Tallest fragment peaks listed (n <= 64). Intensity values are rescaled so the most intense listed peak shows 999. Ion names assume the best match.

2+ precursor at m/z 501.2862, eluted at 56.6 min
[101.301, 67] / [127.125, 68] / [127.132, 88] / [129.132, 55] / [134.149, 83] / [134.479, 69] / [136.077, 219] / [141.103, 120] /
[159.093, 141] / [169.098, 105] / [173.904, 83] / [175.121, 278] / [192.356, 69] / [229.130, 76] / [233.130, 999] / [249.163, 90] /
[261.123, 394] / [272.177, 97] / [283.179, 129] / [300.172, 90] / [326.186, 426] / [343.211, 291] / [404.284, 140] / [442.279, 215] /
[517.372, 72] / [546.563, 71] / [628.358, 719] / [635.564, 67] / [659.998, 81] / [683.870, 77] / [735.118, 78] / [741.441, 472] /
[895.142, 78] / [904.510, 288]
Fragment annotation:
175.121,y1 +R
343.211,y3 +PA
442.279,y4 +V
628.358,y5 +W
741.441,y6 +I
904.510,y7 +Y
261.123,b2 +PY
229.130,y2-NH3
326.186,y3-NH3
233.130,a2
141.103,int. PA-CO
169.098,int. PA
272.177,int. IW-CO
300.172,int. IW
136.077,Imm-Y
159.093,Imm-W
Best hit: PYIWVPAR - 99%
Precursor error: +8.4 ppm; Bonds covered: 6 of 7; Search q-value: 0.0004; Source protein: Disks large homolog 4 (Dlg4, Q62108); Protein positions: 714-721; Protein's organism: Mus musculus; Cleavage: one end was not made by the enzyme; Residues whose order the peaks leave open: P6-A7

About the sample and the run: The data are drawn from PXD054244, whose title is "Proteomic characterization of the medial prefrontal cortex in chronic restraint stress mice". Species of origin: Mus musculus. Recorded for this sample: material: medial prefrontal cortex. The sample was digested using trypsin. Acquisition was done on Orbitrap Fusion Lumos.